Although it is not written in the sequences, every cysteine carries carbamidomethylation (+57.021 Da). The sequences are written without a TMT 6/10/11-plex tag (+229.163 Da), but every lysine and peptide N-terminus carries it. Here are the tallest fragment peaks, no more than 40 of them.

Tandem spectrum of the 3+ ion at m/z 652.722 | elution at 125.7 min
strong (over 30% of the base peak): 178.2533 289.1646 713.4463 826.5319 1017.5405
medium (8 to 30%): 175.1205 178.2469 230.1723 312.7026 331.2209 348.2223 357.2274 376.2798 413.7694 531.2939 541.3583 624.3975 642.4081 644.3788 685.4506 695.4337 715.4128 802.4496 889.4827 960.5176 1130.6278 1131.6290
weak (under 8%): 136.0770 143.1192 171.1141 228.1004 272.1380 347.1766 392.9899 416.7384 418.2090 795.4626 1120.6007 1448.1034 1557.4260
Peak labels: int. LG-CO at 143.1192, int. LG at 171.1141, y1 at 175.1205, whole tag at 230.1723, y2-NH3 at 272.1380, y2 at 289.1646, b1 at 331.2209, y3 at 418.2090, y4 at 531.2939, b3 at 541.3583, b4-H2O at 624.3975, b4 at 642.4081, y5 at 644.3788, a5 at 685.4506, b5-H2O at 695.4337, b5 at 713.4463, y6 at 715.4128, y7 at 802.4496, b6 at 826.5319, y8 at 889.4827, y9 at 960.5176, y10 at 1017.5405, y11 at 1130.6278, y11 isotope at 1131.6290
Proposed peptide: TPLTAILGASSALLENR (0.99)
Calculated monoisotopic mass: 1955.1254 Da; Matched intensity: 69%; Bond coverage: 15 of 16; Organism: Desulfitobacterium hafniense; Measured neutral mass: 1955.144 Da

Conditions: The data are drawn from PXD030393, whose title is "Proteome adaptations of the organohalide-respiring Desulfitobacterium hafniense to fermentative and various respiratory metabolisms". Material from Desulfitobacterium hafniense DCB-2 was analysed. Experimental condition: strain: DCB-2; material: cells; extract: OFF-Gel peptide fraction; fraction: 07. Protease for the digest: trypsin. Instrument: Orbitrap Fusion Lumos (fragmentation by HCD).